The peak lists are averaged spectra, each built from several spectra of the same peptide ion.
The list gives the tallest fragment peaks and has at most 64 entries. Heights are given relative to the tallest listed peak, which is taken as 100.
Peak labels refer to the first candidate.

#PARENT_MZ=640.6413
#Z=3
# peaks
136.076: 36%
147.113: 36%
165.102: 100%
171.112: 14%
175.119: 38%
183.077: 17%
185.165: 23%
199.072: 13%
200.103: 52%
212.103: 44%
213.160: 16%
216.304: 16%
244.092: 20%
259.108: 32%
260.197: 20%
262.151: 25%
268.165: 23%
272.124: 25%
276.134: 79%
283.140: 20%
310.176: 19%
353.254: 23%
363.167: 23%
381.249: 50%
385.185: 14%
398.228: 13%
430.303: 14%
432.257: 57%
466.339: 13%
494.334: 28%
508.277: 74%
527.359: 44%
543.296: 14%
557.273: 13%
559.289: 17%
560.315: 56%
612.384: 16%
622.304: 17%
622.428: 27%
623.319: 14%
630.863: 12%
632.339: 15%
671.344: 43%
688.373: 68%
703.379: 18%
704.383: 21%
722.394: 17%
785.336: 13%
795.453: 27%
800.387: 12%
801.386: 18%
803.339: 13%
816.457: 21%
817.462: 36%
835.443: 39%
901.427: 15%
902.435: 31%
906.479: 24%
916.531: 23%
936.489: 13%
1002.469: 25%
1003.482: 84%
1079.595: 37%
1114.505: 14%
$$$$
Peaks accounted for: 175.119 (y1); 262.151 (y2); 283.140 (internal-PNA); 432.257 (y4); 559.289 (y10^2); 560.315 (y5); 671.344 (y6-NH3); 688.373 (y6); 785.336 (b7-H2O); 803.339 (b7); 835.443 (y7); 906.479 (y8)
Putative peptide: VSE(me)QESEPNAFQQGISR [35%]; VSEQE(me)SEPNAFQQGISR [30%]; VSEQESE(me)PNAFQQGISR [30%]
Same sequence; the site is what is uncertain.
Protein: Magnesium-transporting ATPase, P-type 1 (mgtA, P0ABB8)
Taxon: Escherichia coli

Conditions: Biological source: Escherichia coli. Fragmentation type: HCD.